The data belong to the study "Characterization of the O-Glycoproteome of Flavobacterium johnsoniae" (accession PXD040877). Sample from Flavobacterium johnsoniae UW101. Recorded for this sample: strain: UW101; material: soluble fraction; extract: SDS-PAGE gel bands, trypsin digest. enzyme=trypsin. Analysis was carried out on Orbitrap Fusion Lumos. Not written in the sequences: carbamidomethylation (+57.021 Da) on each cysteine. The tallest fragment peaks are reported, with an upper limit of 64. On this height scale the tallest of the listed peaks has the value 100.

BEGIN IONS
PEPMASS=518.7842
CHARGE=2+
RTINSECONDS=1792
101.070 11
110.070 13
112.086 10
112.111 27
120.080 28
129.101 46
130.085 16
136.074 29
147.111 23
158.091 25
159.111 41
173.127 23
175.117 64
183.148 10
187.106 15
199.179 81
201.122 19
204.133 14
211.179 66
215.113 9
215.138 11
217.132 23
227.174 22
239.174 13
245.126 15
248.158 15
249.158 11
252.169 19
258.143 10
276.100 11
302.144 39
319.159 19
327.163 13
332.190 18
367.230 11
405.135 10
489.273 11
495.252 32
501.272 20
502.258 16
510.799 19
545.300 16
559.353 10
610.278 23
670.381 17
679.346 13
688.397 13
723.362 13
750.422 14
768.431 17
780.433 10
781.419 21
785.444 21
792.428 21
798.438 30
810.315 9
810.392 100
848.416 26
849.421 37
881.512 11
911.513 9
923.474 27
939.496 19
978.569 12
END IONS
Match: ILSIDYGQK
Assignment confidence: firm, 99%
Modified residues: none
Chemical formula: C47H77N11O15
Monoisotopic mass: 1035.5601 Da
Precursor mass error: -6.0 ppm
Explained intensity: 32%
Bond coverage: 7 of 8
Measured neutral mass: 1035.554 Da
Stretches of unproven order: G7-Q8
Fragment assignments: 101.070 [Q immonium] | 129.101 [y1-H2O] | 130.085 [y1-NH3] | 136.074 [Y immonium] | 147.111 [y1] | 199.179 [a2] | 227.174 [b2] | 258.143 [y2-NH3] | 332.190 [y3] | 495.252 [y4] | 610.278 [y5] | 723.362 [y6] | 810.392 [y7] | 923.474 [y8]